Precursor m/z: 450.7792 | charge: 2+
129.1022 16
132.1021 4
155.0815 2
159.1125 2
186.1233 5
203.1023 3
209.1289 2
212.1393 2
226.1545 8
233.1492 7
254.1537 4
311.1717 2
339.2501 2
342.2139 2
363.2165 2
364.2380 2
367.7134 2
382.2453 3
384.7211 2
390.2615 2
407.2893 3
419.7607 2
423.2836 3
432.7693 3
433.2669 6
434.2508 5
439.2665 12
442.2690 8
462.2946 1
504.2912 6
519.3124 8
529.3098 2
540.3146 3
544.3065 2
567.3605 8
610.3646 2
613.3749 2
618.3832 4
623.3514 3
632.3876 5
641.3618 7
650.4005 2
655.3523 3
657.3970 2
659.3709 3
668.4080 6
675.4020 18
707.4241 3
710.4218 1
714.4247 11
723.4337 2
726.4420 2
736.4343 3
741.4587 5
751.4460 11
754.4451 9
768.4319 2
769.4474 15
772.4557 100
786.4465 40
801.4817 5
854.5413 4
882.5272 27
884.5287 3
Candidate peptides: {"KPGVGKTTL": "confident, 99%"}
PTMs: none | Formula: C40H73N11O12 | Calculated mass: 899.5440 Da | Share of listed intensity explained: 52% | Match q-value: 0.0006 | Protein match: Adenylate kinase 9 (AK9, Q5TCS8) | Residues: 38-46 | Organism: Homo sapiens | Observed mass: 899.544 Da
Labelled peaks: 772.4557 (y8+), 675.4020 (y7+), 439.2665 (b5+), 751.4460 (b8-H2O+), 754.4451 (y8-H2O+), 519.3124 (y5+), 442.2690 (parent-NH3++), 567.3605 (b6+), 226.1545 (b2+), 233.1492 (y2+), 668.4080 (b7+), 186.1233 (internal-GK), 618.3832 (y6+), 132.1021 (y1+), 540.3146 (internal-PGVGKT), 382.2453 (b4+), 203.1023 (internal-TT), 209.1289 (b2-NH3+), 364.2380 (b4-H2O+), 650.4005 (b7-H2O+), 311.1717 (internal-PGVG), 657.3970 (y7-H2O+), 155.0815 (internal-PG), 342.2139 (internal-GVGK), 462.2946 (y4+)

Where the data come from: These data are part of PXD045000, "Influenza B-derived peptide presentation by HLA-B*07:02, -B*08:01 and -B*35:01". organism=Homo sapiens. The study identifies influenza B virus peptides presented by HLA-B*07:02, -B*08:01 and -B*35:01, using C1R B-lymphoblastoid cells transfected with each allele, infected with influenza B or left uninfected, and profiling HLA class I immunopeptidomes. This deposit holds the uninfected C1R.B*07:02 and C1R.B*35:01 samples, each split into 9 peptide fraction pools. Experimental condition: strain: C1R.B*07:02; material: B-lymphoblastoid cells; genotype: transfected with HLA-B*07:02; treatment: uninfected; extract: HLA class I peptides immunopurified with W6/32 antibody; fraction: pool 8. There was no protease digestion in this experiment. Spectrometer: Q Exactive.